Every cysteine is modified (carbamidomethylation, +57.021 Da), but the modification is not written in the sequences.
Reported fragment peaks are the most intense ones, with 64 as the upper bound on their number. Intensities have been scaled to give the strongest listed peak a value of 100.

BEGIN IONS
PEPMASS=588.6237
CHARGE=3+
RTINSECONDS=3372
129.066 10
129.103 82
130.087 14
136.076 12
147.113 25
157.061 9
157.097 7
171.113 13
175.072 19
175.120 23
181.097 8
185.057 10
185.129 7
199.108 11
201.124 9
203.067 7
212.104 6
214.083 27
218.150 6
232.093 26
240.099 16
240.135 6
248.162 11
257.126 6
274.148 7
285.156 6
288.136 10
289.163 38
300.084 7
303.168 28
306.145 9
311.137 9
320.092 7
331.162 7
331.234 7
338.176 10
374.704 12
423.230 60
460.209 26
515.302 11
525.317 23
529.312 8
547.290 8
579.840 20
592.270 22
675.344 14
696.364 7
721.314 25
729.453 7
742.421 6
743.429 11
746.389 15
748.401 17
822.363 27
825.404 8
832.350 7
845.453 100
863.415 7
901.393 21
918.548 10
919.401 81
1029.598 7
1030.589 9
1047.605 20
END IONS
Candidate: FSALQQAVPTESTDNR, 0.99
Molecular formula: C74H118N22O28
Theoretical neutral mass: 1762.8486 Da
Precursor error: +0.4 ppm
Intensity explained: 29%
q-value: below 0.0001
Protein match: Eukaryotic translation initiation factor 4 gamma 1 (EIF4G1, Q04637)
Protein positions: 1123-1138
Fragment assignments: 845.453 is b8+; 289.163 is y2+; 822.363 is y7+; 460.209 is y8++; 721.314 is y6+; 175.120 is y1+; 592.270 is y5+; 746.389 is b7+; 675.344 is b6+; 288.136 is b3-H2O+; 306.145 is b3+; 547.290 is b5+

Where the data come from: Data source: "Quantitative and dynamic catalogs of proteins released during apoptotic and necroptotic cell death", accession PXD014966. The origin of the sample is Homo sapiens. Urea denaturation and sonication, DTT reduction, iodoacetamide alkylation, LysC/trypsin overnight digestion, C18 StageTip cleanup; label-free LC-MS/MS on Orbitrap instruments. Conditions of this sample: time: 7 h; method: label-free. The proteins had been digested by trypsin. Tandem mass spectra were obtained by HCD.